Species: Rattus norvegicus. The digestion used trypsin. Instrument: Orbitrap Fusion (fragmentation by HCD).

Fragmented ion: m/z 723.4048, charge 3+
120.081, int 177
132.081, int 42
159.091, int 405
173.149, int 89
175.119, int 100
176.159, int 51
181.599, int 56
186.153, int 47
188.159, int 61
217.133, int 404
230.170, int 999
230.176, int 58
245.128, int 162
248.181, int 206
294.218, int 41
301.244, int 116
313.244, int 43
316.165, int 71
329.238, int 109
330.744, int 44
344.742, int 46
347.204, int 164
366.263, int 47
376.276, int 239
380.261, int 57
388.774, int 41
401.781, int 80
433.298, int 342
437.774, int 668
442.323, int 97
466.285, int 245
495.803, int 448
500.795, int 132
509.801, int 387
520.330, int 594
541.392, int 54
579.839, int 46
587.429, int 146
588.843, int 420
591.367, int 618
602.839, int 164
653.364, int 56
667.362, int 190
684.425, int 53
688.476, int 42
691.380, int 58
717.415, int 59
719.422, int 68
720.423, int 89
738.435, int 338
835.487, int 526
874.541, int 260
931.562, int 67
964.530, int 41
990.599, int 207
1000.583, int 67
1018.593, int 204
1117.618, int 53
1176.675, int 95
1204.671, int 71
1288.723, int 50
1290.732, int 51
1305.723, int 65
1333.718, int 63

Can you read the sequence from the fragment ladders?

With m/z 723.4048 and charge 3+, the precursor has a neutral mass of 2167.193 Da.

Start at 19.018 (water plus a proton) and follow the y series from the C-terminus:
y1 376.276: +357.258 = K(+229.16)
y2 433.298: +57.022 = G
y3 520.330: +87.032 = S
y4 591.367: +71.037 = A
y5 738.435: +147.068 = F
y6 835.487: +97.052 = P
y7 964.530: +129.043 = E
Gap from the last y ion to MH+: 1203.67 = a stretch that the mass alone does not identify

The b ions, taken from the N-terminus, build up from a proton (1.007):
b1 587.429: +586.422 = K(+229.16) with the terminal +229.16
b2 688.476: +101.047 = T
b ion 874.541: +186.065 = a gap (could be W, or A + D, or E + G, in either order)
b ion 931.562: +57.021 = G
b ion 1018.593: +87.031 = S
b ion 1204.671: +186.078 = W
b ion 1333.718: +129.047 = E

Result: [TMT6plex]-K[TMT6plex]T{186.065}GSWEPFASGK[TMT6plex], incomplete where a mass is shown.

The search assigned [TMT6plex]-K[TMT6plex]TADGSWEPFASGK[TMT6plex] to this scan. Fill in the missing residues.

Gap 186.065 -> AD (186.064)
Peptide mass: 2167.188 Da (calculated).

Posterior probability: 0.99
Peak assignments: 120.081 imm F, 159.091 imm W, 217.133 PF-CO internal, 230.170 cleaved tag, 245.128 PF internal, 294.218 b1²⁺, 316.165 PFA internal, 344.742 b2²⁺, 376.276 y1, 380.261 b3²⁺, 433.298 y2, 437.774 b4²⁺, 466.285 b5²⁺, 500.795 b6-H2O²⁺, 509.801 b6²⁺, 520.330 y3, 587.429 b1, 591.367 y4, 602.839 b7²⁺, 667.362 b8²⁺, 688.476 b2, 720.423 y5-H2O, 738.435 y5, 835.487 y6, 874.541 b4, 931.562 b5, 964.530 y7, 990.599 a6, 1000.583 b6-H2O, 1018.593 b6, 1176.675 a7, 1204.671 b7, 1305.723 a8, 1333.718 b8